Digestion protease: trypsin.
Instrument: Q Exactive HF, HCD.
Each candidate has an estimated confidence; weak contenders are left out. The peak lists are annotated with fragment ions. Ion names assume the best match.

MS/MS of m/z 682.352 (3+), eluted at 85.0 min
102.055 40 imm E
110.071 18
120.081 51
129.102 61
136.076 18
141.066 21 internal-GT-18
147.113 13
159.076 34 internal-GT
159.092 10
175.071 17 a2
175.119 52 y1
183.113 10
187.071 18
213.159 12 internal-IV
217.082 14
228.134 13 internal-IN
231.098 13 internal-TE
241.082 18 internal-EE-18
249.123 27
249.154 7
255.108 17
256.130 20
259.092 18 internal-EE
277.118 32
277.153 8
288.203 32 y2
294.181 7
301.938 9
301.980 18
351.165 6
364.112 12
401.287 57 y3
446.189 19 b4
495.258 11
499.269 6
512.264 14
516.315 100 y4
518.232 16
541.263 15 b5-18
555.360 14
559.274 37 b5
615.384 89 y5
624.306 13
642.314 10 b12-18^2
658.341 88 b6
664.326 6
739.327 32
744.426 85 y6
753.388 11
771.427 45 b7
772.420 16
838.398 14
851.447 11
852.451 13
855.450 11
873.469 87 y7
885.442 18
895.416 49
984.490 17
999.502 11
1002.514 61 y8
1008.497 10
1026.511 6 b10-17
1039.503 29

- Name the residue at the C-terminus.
  Arginine, i.e. R.

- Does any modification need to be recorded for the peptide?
  The answer is no.

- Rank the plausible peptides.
  DSDKIVINGTEEEVDLLR (prob. 99%)
Likely interfering peptide: FNLHFPPGEIGVDEGQYK (3+, m/z 683.01): 147.113 is y1; 495.258 is y4; 512.264 is b4; 739.327 is y6; 838.398 is y7; 895.416 is y8; 1008.497 is y9; 1039.503 is b9